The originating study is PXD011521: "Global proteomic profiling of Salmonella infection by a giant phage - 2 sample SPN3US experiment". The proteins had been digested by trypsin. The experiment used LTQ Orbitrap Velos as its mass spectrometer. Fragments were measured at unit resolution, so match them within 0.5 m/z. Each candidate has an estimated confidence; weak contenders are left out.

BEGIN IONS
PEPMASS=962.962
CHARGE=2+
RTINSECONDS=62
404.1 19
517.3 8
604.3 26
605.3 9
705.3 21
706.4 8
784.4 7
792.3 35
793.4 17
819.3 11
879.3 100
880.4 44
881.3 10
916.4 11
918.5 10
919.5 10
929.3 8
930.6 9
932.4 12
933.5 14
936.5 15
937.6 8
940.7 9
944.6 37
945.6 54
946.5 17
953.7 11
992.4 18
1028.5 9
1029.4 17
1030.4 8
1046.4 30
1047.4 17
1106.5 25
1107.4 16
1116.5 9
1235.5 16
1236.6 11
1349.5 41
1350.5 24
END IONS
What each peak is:
404.1,y3
517.3,y4
604.3,y5
605.3,y5 M+1
705.3,y6
706.4,y6 M+1
792.3,y7
793.4,y7 M+1
819.3,b7
879.3,y8
880.4,y8 M+1
916.4,b8-NH3
933.5,b8
992.4,y9
1028.5,b9-H2O
1029.4,b9-NH3
1030.4,b9-NH3 M+1
1046.4,b9
1047.4,b9 M+1
1106.5,y10
1107.4,y10 M+1
1116.5,b10-NH3
1235.5,y11
1236.6,y11 M+1
1349.5,y12
1350.5,y12 M+1
Call: LFDSINENISSTSINDR (99%)
Modifications: none; Theoretical neutral mass: 1923.9174 Da; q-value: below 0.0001; Observed mass: 1923.909 Da; Stretches of unproven order: L1-I5, N15-R17